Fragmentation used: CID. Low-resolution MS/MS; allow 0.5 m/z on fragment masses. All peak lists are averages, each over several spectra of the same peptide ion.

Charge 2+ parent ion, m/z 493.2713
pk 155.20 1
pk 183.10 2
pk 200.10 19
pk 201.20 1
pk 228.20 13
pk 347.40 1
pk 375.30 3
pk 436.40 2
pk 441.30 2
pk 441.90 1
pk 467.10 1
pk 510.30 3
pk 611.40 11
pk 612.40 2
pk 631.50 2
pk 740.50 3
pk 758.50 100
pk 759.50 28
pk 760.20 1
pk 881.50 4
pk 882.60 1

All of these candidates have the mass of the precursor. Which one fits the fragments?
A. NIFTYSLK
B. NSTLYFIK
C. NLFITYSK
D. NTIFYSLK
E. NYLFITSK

The peptide is NIFTYSLK (A). b and y ions matched: 7 for A, 1 for B, 5 for C, 3 for D and 1 for E.

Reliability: 99%
Assigned peaks: 200.10 = a2, 228.20 = b2, 375.30 = b3, 436.40 = y7++, 510.30 = y4, 611.40 = y5, 612.40 = y5 isotope, 740.50 = y6-H2O, 758.50 = y6, 759.50 = y6 isotope